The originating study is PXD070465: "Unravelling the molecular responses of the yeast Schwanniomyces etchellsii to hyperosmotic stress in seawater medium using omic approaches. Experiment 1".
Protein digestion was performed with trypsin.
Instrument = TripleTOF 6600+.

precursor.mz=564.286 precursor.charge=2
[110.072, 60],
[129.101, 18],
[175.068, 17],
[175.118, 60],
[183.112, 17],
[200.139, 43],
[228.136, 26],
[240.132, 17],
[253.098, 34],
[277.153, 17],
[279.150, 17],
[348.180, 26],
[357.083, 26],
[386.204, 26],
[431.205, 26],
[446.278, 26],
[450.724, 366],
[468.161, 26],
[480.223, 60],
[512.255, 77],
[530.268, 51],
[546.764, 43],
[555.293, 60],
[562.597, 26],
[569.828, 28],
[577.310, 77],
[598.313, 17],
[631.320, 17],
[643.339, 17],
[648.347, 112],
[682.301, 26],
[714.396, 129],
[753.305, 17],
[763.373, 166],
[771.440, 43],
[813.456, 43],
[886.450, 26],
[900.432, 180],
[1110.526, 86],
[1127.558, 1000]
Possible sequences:
#1 NLHDAMAVTR (prob. 0.99)
Molecular formula: C46H78N16O15S
Intensity explained: 70%
Measured neutral mass: 1126.557 Da
Annotation:
[110.072, 60] = immonium H,
[129.101, 18] = ?,
[175.068, 17] = ?,
[175.118, 60] = y1,
[183.112, 17] = ?,
[200.139, 43] = a2,
[228.136, 26] = b2,
[240.132, 17] = ?,
[253.098, 34] = ?,
[277.153, 17] = ?,
[279.150, 17] = ?,
[348.180, 26] = ?,
[357.083, 26] = ?,
[386.204, 26] = ?,
[431.205, 26] = ?,
[446.278, 26] = y4,
[450.724, 366] = y8²⁺,
[468.161, 26] = ?,
[480.223, 60] = b4,
[512.255, 77] = ?,
[530.268, 51] = ?,
[546.764, 43] = ?,
[555.293, 60] = ?,
[562.597, 26] = ?,
[569.828, 28] = ?,
[577.310, 77] = y5,
[598.313, 17] = ?,
[631.320, 17] = y6-NH3,
[643.339, 17] = ?,
[648.347, 112] = y6,
[682.301, 26] = b6,
[714.396, 129] = ?,
[753.305, 17] = ?,
[763.373, 166] = y7,
[771.440, 43] = ?,
[813.456, 43] = ?,
[886.450, 26] = ?,
[900.432, 180] = y8,
[1110.526, 86] = ?,
[1127.558, 1000] = precursor